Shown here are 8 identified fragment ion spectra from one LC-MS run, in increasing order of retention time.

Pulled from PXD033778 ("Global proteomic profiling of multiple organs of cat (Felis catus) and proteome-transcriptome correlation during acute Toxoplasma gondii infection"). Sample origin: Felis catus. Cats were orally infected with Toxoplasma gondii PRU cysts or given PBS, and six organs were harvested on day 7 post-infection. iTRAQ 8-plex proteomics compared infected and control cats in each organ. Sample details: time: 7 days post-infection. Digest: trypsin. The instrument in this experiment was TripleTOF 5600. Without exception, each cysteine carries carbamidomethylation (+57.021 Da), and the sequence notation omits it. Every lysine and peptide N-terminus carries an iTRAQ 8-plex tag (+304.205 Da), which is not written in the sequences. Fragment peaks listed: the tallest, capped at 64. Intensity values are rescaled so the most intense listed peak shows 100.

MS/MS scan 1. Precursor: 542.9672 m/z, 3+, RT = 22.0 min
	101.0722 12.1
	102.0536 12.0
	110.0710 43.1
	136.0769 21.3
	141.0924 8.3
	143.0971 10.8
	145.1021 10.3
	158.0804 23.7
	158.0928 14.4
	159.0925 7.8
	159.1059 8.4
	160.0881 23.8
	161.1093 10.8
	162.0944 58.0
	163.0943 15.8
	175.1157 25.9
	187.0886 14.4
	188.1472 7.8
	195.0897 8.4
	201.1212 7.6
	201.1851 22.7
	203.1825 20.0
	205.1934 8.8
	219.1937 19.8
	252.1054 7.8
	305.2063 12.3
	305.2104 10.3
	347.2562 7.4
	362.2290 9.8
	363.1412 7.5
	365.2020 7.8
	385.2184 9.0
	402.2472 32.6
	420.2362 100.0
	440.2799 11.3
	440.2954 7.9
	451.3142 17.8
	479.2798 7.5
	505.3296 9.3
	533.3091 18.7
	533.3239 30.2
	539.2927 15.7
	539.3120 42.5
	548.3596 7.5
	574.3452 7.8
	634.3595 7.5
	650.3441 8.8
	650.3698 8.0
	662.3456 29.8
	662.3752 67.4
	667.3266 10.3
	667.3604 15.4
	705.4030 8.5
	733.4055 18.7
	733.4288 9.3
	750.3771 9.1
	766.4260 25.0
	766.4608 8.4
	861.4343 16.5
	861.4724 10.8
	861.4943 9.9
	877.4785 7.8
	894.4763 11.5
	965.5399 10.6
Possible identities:
#1 DIEAQVQHGGLR, probability 99%
Modified residues: only the fixed ones
Explained intensity: 49%
Protein: Hexose-6-phosphate dehydrogenase/glucose 1-dehydrogenase (H6PD, A0ABI8AH70)
Location: 291-302
Peak labels: imm(Q) 101.0722 | imm(E) 102.0536 | imm(H) 110.0710 | y1-NH3 158.0928 | y1 175.1157 | internal-HG 195.0897 | cleaved tag 305.2104 | y4-NH3 385.2184 | y4 402.2472 | b1 420.2362 | a2 505.3296 | b2 533.3239 | y5 539.3120 | a3 634.3595 | y6-NH3 650.3441 | b3 662.3752 | y6 667.3604 | b4 733.4055 | y7 766.4260 | b5 861.4724 | y8-NH3 877.4785 | y8 894.4763 | y9 965.5399

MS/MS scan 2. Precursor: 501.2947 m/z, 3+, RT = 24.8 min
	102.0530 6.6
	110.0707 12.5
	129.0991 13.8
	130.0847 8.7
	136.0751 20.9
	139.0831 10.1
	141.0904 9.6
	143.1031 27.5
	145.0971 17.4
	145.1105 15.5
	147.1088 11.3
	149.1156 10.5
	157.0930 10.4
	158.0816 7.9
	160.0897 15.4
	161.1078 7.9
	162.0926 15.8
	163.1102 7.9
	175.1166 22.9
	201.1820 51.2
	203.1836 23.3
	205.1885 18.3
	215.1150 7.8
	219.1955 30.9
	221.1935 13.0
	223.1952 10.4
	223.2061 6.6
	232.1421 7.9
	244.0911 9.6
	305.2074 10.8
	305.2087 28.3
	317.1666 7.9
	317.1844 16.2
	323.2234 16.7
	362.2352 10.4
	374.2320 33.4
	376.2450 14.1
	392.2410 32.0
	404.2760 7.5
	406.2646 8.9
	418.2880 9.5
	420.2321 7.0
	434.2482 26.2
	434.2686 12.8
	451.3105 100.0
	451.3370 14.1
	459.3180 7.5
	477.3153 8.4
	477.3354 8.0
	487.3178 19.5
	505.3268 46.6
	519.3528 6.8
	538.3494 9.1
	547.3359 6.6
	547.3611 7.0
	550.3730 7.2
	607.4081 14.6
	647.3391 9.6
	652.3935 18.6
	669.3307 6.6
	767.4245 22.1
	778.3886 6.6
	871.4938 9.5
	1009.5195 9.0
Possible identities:
#1 SLFDQGVK, probability 99%
Modified residues: only the fixed ones
Explained intensity: 29%
Protein: GA binding protein transcription factor subunit alpha (GABPA, A0ABI7YEV6)
Location: 80-87
Peak labels: cleaved tag 305.2087 | b1 392.2410 | y1 451.3105 | a2 477.3354 | b2-H2O 487.3178 | b2 505.3268 | y3 607.4081 | b3 652.3935 | b4 767.4245

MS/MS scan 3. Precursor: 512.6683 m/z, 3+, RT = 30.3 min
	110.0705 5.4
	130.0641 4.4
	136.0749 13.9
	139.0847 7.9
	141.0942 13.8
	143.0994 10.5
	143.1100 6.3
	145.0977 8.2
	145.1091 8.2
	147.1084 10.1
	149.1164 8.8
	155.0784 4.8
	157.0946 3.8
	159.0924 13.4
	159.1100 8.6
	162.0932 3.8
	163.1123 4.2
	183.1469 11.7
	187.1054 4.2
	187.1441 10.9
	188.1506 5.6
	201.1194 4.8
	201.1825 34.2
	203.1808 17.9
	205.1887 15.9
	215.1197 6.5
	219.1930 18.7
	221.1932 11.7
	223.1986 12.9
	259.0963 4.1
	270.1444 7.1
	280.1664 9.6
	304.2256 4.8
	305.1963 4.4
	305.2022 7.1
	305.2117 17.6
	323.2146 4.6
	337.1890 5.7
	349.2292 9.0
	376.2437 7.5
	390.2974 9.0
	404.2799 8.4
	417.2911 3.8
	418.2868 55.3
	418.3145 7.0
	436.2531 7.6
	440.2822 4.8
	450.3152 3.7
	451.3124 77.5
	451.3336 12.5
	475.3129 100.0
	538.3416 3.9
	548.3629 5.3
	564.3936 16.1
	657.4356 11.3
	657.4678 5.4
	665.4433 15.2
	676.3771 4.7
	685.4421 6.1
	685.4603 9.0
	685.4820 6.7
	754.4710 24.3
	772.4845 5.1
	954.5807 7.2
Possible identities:
#1 LGPISVTIK, probability 99%
Modified residues: only the fixed ones
Explained intensity: 43%
Protein: Peptidase M60 domain-containing protein (LOC101082993, A0ABI7YEF2)
Location: 624-632
Peak labels: cleaved tag 305.2117 | a1 390.2974 | b1 418.2868 | y1 451.3124 | b2 475.3129 | y2 564.3936 | y3 665.4433 | b4 685.4603 | b5-H2O 754.4710 | b5 772.4845 | b7-H2O 954.5807

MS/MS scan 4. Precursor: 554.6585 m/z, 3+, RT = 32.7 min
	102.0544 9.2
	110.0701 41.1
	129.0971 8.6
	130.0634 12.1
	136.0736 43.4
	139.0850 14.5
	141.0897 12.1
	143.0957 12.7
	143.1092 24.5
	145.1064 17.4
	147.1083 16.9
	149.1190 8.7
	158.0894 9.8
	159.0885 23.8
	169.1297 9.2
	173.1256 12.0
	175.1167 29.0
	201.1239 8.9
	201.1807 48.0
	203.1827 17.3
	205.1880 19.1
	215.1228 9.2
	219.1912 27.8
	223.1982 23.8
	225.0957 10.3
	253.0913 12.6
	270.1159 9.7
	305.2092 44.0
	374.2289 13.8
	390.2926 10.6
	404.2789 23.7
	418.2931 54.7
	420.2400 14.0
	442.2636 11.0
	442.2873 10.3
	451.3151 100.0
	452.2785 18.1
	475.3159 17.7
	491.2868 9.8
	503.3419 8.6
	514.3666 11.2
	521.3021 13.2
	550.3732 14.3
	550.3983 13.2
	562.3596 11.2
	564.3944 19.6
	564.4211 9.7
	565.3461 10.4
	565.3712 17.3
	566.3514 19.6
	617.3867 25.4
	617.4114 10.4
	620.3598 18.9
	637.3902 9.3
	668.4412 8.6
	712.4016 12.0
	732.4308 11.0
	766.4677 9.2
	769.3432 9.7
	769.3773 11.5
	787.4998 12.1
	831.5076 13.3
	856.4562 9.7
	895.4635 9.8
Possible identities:
#1 IFM(ox)GSLELK, probability 98%
Modified residues: oxidation on M3
Explained intensity: 23%
Protein: VWFD domain-containing protein (MUC2, A0ABI7W5L6)
Location: 921-929
Peak labels: imm(E) 102.0544 | cleaved tag 305.2092 | b1 418.2931 | y1 451.3151 | y2 564.3944 | b2 565.3712 | b3 712.4016 | b5 856.4562

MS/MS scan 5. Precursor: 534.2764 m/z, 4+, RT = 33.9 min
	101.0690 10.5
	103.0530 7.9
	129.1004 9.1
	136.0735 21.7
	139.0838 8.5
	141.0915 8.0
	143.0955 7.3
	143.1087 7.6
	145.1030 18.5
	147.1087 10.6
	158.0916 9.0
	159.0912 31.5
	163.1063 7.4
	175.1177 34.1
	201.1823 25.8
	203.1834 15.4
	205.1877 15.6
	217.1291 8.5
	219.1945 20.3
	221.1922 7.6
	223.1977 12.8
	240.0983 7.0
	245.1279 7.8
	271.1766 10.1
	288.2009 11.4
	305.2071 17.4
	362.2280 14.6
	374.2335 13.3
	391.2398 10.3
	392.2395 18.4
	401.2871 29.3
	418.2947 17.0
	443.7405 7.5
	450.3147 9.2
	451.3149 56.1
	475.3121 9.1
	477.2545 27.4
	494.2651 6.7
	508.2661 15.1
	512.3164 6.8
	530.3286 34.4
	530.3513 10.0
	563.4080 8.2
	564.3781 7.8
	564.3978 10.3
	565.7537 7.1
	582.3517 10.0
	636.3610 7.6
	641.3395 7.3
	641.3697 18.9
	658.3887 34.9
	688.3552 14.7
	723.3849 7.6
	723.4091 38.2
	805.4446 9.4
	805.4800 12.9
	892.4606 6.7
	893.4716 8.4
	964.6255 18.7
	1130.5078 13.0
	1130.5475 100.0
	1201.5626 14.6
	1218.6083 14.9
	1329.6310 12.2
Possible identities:
#1 RFDYEDAQFQELLR, probability 99%
Modified residues: only the fixed ones
Explained intensity: 41%
Protein: Cytochrome P450 family 2 subfamily J member 2 (CYP2J2, M3WEK4)
Location: 200-213
Peak labels: imm(Y) 136.0735 | y1-NH3 158.0916 | y1 175.1177 | y2-NH3 271.1766 | y2 288.2009 | y3 401.2871 | b4++ 443.7405 | y8-NH3++ 494.2651 | b5++ 508.2661 | y4-H2O 512.3164 | y4 530.3286 | y5-NH3 641.3697 | y5 658.3887 | b3 723.4091 | y6 805.4446 | b6 1130.5475 | b7 1201.5626 | b8 1329.6310

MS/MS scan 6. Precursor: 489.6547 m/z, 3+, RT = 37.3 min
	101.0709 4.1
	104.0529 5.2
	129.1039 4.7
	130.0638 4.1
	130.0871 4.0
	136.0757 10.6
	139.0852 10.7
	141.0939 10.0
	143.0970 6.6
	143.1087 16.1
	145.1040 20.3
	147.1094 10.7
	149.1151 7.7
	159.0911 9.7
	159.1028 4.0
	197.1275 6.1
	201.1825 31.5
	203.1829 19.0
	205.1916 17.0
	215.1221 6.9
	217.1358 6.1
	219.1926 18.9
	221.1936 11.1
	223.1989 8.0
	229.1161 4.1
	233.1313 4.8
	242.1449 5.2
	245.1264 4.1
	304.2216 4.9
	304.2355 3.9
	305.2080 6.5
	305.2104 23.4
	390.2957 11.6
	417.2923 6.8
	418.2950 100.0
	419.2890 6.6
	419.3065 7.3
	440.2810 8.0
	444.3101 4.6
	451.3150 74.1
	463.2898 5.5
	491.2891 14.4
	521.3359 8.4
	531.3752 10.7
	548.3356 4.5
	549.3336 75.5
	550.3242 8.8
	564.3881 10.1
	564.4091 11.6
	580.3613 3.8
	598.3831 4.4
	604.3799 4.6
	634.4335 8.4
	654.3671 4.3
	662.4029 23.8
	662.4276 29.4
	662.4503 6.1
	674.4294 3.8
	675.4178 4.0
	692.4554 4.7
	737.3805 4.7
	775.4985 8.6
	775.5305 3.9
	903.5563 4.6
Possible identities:
#1 LMLLQIK, probability 99%
Modified residues: only the fixed ones
Explained intensity: 40%
Protein: Gelsolin-like domain-containing protein (SVIL, A0ABI7ZHG3)
Location: 1465-1471
Peak labels: imm(Q) 101.0709 | imm(M) 104.0529 | cleaved tag 305.2104 | a1 390.2957 | b1 418.2950 | y1 451.3150 | a2 521.3359 | b2 549.3336 | y3 692.4554 | b4 775.4985 | b5 903.5563

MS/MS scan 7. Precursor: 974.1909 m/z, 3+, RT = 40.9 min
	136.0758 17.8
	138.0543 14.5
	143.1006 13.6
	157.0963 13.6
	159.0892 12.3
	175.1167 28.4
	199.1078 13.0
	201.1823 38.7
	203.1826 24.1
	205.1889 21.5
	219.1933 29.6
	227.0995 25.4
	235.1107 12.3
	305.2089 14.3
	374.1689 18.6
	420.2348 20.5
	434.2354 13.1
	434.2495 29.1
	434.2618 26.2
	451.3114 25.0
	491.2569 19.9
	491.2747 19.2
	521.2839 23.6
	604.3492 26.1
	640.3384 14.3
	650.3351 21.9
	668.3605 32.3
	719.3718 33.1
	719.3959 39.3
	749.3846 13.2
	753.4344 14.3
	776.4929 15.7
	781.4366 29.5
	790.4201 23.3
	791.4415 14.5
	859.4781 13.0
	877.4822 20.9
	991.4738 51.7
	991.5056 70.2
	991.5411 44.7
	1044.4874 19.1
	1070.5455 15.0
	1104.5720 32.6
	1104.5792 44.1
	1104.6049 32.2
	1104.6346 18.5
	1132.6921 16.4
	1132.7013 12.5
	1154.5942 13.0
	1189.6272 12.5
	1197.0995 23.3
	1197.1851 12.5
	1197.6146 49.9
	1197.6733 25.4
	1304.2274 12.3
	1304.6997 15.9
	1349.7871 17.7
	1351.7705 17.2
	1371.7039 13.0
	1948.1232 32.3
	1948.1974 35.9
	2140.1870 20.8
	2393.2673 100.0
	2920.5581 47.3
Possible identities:
#1 ESFLPEFISGDFDSIRPEVK, probability 90%
Modified residues: only the fixed ones
Explained intensity: 15%
Protein: Thiamin pyrophosphokinase thiamin-binding domain-containing protein (TPK1, A0ABI7Y128)
Location: 110-129
Peak labels: cleaved tag 305.2089 | b1 434.2495 | y1 451.3114 | b2 521.2839 | b3-H2O 650.3351 | b3 668.3605 | y4 776.4929 | b4 781.4366 | y16++ 1070.5455 | y7 1132.7013 | b7 1154.5942

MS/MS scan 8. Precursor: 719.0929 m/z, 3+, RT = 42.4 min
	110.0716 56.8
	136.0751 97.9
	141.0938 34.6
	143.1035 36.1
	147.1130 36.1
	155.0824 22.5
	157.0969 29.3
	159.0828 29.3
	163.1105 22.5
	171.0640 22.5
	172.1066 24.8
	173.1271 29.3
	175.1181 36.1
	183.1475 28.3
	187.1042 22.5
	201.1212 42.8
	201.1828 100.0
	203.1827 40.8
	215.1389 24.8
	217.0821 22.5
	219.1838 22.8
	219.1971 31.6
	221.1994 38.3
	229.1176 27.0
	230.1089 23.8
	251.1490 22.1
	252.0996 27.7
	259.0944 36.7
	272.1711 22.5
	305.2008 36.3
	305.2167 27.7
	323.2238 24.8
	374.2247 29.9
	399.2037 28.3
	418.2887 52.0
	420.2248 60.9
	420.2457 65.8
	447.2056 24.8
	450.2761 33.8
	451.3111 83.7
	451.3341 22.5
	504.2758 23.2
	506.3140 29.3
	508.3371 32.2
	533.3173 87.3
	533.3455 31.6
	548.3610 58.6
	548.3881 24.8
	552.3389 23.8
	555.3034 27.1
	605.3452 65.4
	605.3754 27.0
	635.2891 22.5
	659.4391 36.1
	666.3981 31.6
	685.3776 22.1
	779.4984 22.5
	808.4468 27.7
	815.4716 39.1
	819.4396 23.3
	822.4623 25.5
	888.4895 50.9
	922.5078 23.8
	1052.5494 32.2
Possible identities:
#1 SNVPWYLIVITGGK, probability 90%
Modified residues: only the fixed ones
Explained intensity: 18%
Protein: Collagen alpha-4(VI) chain-like (COL6A3, A0ABI7ZRI3)
Location: 743-756
Peak labels: imm(Y) 136.0751 | y1 451.3111 | y2 508.3371 | b3 605.3452 | y4 666.3981 | b4-NH3 685.3776 | y5 779.4984 | b5 888.4895